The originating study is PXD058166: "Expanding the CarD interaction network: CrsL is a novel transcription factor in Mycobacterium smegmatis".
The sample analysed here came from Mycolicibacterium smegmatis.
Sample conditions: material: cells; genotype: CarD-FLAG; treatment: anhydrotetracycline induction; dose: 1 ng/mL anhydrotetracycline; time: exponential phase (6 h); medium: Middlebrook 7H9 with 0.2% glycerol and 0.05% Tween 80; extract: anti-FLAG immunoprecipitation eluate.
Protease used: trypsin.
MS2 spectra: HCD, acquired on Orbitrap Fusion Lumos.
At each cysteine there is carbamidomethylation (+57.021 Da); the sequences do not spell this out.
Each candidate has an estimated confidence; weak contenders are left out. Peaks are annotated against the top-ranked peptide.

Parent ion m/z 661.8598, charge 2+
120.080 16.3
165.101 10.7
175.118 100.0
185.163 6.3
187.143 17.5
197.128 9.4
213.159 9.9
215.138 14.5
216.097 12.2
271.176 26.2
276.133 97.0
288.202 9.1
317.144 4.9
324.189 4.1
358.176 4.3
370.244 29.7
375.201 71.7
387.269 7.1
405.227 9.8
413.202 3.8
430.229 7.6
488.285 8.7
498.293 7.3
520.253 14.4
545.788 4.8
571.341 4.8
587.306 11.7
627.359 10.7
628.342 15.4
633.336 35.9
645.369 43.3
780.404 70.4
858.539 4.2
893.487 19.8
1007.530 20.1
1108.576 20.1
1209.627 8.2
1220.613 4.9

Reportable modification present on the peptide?
No, none.

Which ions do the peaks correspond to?
120.08 is imm. F; 175.12 is y1; 187.14 is a2; 197.13 is b2-H2O; 215.14 is b2; 216.10 is internal TN; 317.14 is internal TTN; 375.20 is internal NLF; 405.23 is y3; 413.20 is b4-NH3; 430.23 is b4; 488.29 is internal NLFL; 520.25 is y4; 545.79 is y9-H2O++; 633.34 is y5; 780.40 is y6; 893.49 is y7; 1007.53 is y8; 1108.58 is y9; 1209.63 is y10

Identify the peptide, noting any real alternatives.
{"ITTNLFLDMVR": "99%"}

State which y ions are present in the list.
y1, y3, y4, y5, y6, y7, y8, y9 and y10.

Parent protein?
ECF RNA polymerase sigma factor SigE (sigE, A0R2D4), residues 145 to 155.

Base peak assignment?
At m/z 175.118: y1, corresponding to the last residue (R), charge 1+.